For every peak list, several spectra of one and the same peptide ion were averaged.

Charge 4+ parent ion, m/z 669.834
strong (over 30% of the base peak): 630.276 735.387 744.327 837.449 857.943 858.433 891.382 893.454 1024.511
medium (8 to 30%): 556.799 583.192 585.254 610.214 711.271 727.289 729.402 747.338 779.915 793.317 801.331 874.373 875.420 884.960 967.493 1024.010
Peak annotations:
- y7, 837.45
- y9++ +FK, 556.80
- y12++ +TQQ, 735.39
- y15++ +GTS, 857.94
- y16++ +A, 893.45
- y18++ +NF, 1024.01
- b7, 630.28
- b8 +N, 744.33
- b9 +F, 891.38
- b8-NH3, 727.29
- y15++ iso1, 858.43
- y18++ iso1, 1024.51
Rank 1: GSSGQNVNFAGTSTQQFKPQQSIHK
Est. probability: 90%
Mods: none | Matched intensity: 73% | Cleavages seen: 7 of 24 | Order not shown by the fragments: G1-V7, G11-S13, T14-Q16, F17-K18, P19-K25

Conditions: The analysed material came from Zea mays. Peptides were fragmented with CID.